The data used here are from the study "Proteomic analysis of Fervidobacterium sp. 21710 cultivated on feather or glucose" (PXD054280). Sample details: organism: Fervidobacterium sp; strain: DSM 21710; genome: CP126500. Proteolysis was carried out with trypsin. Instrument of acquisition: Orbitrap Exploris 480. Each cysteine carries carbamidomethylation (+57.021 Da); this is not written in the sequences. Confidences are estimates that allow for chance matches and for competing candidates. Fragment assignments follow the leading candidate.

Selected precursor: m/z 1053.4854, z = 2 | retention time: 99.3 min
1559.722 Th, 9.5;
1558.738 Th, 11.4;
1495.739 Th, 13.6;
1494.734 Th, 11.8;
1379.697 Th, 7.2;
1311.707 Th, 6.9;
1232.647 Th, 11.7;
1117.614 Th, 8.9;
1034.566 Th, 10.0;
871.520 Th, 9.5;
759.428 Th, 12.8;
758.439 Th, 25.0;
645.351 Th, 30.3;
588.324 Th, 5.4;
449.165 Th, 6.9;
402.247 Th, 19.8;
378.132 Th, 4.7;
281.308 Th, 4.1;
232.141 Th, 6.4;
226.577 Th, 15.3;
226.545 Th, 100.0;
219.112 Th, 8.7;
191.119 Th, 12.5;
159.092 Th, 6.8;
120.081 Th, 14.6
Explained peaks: 232.14 [y2+], 402.25 [y4+], 588.32 [y5+], 645.35 [y6+], 758.44 [y7+], 871.52 [y8+], 1034.57 [y9+], 1558.74 [y13+], 219.11 [b2+], 449.17 [b4+], 1117.61 [y10-CH4SO+], 1232.65 [y11-CH4SO+], 1494.73 [y13-CH4SO+], 191.12 [a2+], 378.13 [int(FDD)], 120.08 [immonium F], 159.09 [immonium W], 1495.74 [y13-CH4SO+ isotope]
Ranking:
#1 AFDDVDFDM[Oxidation]YILGWGIGR | 0.99
Modified residues: oxidation on M9 | Formula: C97H136N22O29S | Theoretical neutral mass: 2104.9564 Da | Precursor error: -0.1 ppm | Backbone bonds with an ion: 10 of 17 | Protein: ABC transporter substrate-binding protein (ENT78_00835, A0A7V4KBD4) | Stretches of unproven order: A1-F2, D6-M9, G15-I16, G17-R18